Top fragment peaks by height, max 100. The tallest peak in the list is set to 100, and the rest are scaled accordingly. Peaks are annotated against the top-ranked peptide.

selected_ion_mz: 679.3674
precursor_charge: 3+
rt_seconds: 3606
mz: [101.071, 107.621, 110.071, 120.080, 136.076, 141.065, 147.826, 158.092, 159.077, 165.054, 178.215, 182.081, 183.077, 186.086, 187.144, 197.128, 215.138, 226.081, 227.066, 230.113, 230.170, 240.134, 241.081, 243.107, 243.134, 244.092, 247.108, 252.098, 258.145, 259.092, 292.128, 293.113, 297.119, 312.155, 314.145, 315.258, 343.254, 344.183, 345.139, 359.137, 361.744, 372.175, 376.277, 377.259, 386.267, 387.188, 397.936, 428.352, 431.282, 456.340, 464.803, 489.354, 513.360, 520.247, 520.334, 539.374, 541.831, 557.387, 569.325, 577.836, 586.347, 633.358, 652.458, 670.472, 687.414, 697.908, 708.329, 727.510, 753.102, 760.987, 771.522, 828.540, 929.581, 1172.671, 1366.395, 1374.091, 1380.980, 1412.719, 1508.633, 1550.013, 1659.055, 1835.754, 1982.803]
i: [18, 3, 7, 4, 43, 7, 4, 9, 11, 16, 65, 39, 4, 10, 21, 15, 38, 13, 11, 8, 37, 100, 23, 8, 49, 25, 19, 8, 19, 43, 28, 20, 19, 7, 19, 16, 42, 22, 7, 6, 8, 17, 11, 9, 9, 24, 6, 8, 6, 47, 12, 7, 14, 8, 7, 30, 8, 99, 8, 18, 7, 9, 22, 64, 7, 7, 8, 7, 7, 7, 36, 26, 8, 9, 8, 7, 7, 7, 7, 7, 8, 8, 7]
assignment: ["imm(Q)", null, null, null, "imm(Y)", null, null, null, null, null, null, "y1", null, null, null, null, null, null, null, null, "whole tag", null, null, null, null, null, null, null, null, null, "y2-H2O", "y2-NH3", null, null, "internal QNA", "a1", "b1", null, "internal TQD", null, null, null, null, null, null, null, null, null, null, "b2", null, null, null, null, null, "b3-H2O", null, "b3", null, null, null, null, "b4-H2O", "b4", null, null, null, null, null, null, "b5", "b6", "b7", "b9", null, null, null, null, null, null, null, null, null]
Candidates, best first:
- [TMT6plex]-IITITGTQDQIQNAQY, 0.99
PTMs: a TMT 6/10/11-plex tag on the N-terminus
Formula: C86[13C]4H147N22[15N]O30
Calculated mass: 2035.0789 Da
Cleavages seen: 9 of 15
From protein: Heterogeneous nuclear ribonucleoprotein K (Hnrnpk, P61979)
Protein positions: 434-449
Stretches of unproven order: Q8-D9, Q10-Q15

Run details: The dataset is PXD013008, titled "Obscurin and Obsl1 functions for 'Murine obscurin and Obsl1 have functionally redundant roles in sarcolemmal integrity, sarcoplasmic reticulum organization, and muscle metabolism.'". Species: Mus musculus. The protease used was trypsin. Spectra from LTQ Orbitrap Elite, fragmentation method HCD.